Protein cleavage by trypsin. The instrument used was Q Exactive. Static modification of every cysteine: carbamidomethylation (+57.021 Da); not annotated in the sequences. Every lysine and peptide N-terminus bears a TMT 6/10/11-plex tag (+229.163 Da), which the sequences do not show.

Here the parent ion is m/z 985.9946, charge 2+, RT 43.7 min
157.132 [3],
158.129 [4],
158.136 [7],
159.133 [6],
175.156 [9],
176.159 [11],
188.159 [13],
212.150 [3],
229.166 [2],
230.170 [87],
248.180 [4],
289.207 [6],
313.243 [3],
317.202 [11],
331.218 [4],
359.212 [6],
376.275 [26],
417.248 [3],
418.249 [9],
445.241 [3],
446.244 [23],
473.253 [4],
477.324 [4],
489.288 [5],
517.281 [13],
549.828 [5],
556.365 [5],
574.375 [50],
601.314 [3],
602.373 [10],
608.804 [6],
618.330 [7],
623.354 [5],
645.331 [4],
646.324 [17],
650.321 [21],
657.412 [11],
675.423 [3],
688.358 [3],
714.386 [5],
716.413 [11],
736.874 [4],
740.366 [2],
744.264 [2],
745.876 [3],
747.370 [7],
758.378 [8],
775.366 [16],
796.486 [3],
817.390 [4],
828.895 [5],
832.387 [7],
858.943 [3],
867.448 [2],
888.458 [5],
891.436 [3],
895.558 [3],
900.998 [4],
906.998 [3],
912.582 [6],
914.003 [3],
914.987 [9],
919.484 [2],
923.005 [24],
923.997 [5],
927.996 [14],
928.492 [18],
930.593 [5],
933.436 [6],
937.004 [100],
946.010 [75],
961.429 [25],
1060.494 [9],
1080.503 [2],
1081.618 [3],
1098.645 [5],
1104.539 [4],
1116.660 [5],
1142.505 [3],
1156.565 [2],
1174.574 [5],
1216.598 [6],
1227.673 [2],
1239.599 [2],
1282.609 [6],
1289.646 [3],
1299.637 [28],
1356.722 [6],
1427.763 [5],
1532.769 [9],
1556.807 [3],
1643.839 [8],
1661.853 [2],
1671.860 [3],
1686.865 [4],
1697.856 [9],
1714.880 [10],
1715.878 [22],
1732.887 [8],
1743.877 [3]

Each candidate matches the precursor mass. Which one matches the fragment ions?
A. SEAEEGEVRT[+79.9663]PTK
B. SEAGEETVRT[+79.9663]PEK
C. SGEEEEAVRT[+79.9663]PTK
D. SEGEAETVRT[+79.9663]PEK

Chosen: A (SEAEEGEVRT[+79.9663]PTK). Matches among the b and y ions: 13 for A, 7 for B, 9 for C and 6 for D.

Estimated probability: 0.99
Peak assignments: 937.00: p-H3PO4^2, 230.17: cleaved tag, 574.38: y3, 1299.64: b10-H3PO4, 376.28: y1, 961.43: b7, 446.24: b2, 650.32: b10-H3PO4^2, 646.32: b4, 775.37: b5, 517.28: b3, 317.20: b1, 657.41: y4-H3PO4, 418.25: a2, 1060.49: b8, 747.37: a5, 618.33: a4, 832.39: b6, 608.80: b9^2, 289.21: a1, 1216.60: b9, 1356.72: y10-H3PO4, 933.44: a7, 912.58: y6-H3PO4, 1098.65: y8-H3PO4, 714.39: y11-H3PO4^2, 549.83: y8-H3PO4^2, 1427.76: y11-H3PO4, 489.29: a3, 556.37: y3-H2O, 477.32: y2, 1556.81: y12-H3PO4